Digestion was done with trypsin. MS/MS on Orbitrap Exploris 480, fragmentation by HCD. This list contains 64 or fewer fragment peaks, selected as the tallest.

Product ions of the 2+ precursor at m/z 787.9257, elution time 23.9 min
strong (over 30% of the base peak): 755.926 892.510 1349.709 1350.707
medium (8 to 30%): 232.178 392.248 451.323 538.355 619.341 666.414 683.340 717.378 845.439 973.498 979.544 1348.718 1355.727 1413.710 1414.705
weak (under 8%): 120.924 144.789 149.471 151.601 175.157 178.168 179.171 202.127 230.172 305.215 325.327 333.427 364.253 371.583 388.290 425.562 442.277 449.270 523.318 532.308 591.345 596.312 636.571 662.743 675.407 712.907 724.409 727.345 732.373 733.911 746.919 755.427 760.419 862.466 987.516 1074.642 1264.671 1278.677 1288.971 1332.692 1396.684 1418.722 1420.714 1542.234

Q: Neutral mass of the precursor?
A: First m/z − 1.00728, then × 2: 1573.837 Da.

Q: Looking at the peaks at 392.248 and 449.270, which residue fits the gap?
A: The two peaks differ by 57.022; this matches glycine (G), residue mass 57.021.

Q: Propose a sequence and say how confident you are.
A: (+304.21)-SGM(+15.99)SPEQSK(+304.21), secure, 99%

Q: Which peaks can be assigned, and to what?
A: 451.323 y1; 538.355 y2; 666.414 y3; 892.510 y5; 979.544 y6; 392.248 b1; 449.270 b2; 596.312 b3; 683.340 b4; 532.308 b3-CH4SO; 619.341 b4-CH4SO; 845.439 b6-CH4SO; 973.498 b7-CH4SO; 364.253 a1; 755.926 precursor-CH4SO++; 305.215 whole tag

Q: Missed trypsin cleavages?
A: No missed cleavages.